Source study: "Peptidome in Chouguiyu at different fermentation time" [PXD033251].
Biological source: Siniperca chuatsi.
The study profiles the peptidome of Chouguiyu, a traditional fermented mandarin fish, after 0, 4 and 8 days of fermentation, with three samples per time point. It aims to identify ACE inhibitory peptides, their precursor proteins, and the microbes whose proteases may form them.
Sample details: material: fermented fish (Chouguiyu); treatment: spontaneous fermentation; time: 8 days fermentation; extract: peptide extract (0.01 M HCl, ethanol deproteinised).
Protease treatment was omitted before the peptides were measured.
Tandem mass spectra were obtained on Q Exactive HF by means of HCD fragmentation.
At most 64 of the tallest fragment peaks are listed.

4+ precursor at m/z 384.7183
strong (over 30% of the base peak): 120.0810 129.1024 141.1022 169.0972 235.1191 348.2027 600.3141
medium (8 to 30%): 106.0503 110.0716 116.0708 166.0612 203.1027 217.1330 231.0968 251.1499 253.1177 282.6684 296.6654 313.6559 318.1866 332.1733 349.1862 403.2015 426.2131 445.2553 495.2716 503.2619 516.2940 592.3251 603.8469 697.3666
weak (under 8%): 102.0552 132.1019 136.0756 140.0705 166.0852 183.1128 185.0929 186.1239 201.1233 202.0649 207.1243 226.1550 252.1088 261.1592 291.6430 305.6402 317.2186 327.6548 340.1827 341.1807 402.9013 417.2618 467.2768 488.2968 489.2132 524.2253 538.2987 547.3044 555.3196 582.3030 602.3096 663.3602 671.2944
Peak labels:
132.1019 y1
317.2186 y3
603.8469 y10++
402.9013 y10+++
201.1233 b2
183.1128 b2-H2O
102.0552 immonium E
136.0756 immonium Y
Rank 1: VTEPKEMYLKGKL (prob. 90%)
Modified residues: none; Precursor mass error: +0.8 ppm; Cleavages seen: 4 of 12; Neutral mass: 1534.844 Da